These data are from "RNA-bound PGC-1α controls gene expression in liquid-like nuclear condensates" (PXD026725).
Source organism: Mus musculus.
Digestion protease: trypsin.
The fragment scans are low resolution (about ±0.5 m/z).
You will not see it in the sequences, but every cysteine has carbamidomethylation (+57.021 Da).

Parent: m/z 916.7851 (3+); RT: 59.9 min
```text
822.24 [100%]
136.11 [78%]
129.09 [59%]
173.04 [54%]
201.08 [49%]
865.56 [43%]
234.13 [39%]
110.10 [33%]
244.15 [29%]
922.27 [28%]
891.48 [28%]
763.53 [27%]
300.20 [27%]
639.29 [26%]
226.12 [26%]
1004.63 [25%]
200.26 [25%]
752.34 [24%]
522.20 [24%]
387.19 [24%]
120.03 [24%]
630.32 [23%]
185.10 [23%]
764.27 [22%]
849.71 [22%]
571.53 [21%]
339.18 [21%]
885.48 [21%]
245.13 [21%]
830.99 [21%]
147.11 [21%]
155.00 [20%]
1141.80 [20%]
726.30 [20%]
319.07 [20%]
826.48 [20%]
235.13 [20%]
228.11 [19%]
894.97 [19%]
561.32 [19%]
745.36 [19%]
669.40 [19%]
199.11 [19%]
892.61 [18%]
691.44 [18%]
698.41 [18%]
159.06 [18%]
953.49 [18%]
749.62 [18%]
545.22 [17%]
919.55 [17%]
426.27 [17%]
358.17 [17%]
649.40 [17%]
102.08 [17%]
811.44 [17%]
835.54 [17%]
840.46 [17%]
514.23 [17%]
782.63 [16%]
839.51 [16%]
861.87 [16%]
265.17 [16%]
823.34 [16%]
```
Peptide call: AEEGYENLLSPSDMAHIKSDTLISK, almost certain, 99%
Mods: none | Molecular formula: C118H190N30O43S | Precursor error: +0.4 ppm | Matched intensity: 44% | Source protein: Alpha-2-macroglobulin receptor-associated protein (Lrpap1, P55302) | Residues: 199-223 | Measured neutral mass: 2747.333 Da | Residues whose order the peaks leave open: A1-E2, E3-G4, Y5-L8, P11-A15, S19-D20, T21-I23
Fragment assignments: 147.11 y1 | 234.13 y2 | 561.32 y5 | 763.53 y7 | 891.48 y8 | 1004.63 y9 | 1141.80 y10 | 822.24 y15(2+) | 865.56 y16(2+) | 922.27 y17(2+) | 201.08 b2 | 387.19 b4 | 129.09 y1-H2O | 173.04 a2 | 522.20 a5 | 571.53 y10(2+) or y16-H2O(3+) | 110.10 immonium H | 136.11 immonium Y | 892.61 y8 iso1